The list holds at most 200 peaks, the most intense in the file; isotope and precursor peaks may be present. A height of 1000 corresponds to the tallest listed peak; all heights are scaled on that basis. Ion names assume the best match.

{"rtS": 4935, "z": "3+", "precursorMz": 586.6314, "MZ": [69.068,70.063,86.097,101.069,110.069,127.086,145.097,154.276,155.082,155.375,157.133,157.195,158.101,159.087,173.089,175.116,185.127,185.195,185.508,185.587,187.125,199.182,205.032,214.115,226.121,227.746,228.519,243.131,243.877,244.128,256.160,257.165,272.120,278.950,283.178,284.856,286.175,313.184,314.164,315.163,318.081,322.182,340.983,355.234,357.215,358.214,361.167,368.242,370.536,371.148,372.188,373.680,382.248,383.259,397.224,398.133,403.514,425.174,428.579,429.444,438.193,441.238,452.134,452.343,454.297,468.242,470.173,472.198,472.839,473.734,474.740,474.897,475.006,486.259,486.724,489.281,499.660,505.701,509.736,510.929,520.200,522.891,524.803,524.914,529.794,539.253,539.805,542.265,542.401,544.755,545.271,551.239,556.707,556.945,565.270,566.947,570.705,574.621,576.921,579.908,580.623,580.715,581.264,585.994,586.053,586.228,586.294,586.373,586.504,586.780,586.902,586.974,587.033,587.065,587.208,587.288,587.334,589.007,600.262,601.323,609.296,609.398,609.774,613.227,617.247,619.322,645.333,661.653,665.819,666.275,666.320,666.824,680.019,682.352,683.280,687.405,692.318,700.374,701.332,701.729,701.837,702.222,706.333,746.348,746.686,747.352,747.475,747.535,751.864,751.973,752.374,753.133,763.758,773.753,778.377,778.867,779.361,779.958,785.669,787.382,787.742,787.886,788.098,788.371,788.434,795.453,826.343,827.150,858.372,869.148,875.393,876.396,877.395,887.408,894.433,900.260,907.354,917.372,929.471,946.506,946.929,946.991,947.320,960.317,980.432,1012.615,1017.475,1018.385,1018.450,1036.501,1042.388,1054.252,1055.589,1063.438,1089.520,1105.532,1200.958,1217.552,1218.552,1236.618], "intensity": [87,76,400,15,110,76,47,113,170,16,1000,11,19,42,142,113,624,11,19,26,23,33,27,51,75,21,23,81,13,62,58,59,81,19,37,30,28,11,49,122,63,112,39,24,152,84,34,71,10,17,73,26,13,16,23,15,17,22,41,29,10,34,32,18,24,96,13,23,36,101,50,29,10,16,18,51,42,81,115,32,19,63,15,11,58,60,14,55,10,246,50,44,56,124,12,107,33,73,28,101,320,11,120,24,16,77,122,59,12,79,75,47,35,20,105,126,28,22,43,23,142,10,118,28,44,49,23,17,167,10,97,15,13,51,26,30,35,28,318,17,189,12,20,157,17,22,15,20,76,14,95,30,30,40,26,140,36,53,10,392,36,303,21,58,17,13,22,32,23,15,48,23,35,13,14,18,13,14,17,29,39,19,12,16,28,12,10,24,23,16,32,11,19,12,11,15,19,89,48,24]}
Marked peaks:
- 86.10: imm. L/I
- 110.07: imm. H
- 157.13: a2+
- 175.12: y1+
- 185.13: b2+
- 226.12: y3++
- 243.13: internal LE
- 244.13: internal ATA
- 256.16: b3+
- 272.12: internal EAA
- 286.18: internal LAT
- 322.18: y2+
- 357.22: b4+
- 373.68: y6++
- 425.17: internal EHAS
- 438.19: y7++
- 544.76: y10++
- 580.62: precursor-H2O+++
- 600.26: y11-H2O++
- 609.30: y5+
- 645.33: b14-H2O++
- 665.82: y12++
- 666.32: y12++ M+1
- 666.82: y12++ M+2
- 692.32: y13-H2O++
- 701.33: y13++
- 701.84: y13++ M+1
- 746.35: y6+
- 747.35: y6+ M+1
- 751.86: y14++
- 778.38: y15-H2O++
- 778.87: y15-NH3++
- 787.38: y15++
- 787.89: y15++ M+1
- 858.37: y7-NH3+
- 875.39: y7+
- 876.40: y7+ M+1
- 1017.48: y9+
- 1217.55: y11+
- 1218.55: y11+ M+1
Call: ALATALEAAAEHASEFR
Est. probability: 0.99
Modifications: none
Formula: C76H120N22O26
Calculated mass: 1756.8744 Da
Precursor mass error: -1.2 ppm
Share of listed intensity explained: 49%
Backbone bonds with an ion: 13 of 16
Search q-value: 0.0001
Source protein: Uncharacterized protein (HFX_0903, I3R313)
Species: Haloferax mediterranei
Neutral mass: 1756.872 Da
Order not shown by the fragments: A1-L2, A13-S14

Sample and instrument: Species sampled: Haloferax mediterranei ATCC 33500. Recorded for this sample: strain: R-4 (ATCC 33500); material: membrane fraction (detergent micelles); genotype: wild type; treatment: anaerobic with 50 mM nitrate (denitrifying); time: 6 days anaerobic incubation; medium: 20% salt water with 0.5% yeast extract; extract: Triton X-100 solubilised membrane proteins; method: reversed-phase peptide LC, positive ESI QTOF, Auto MS/MS. Peptides were produced with trypsin as the protease. Fragmentation type: CID.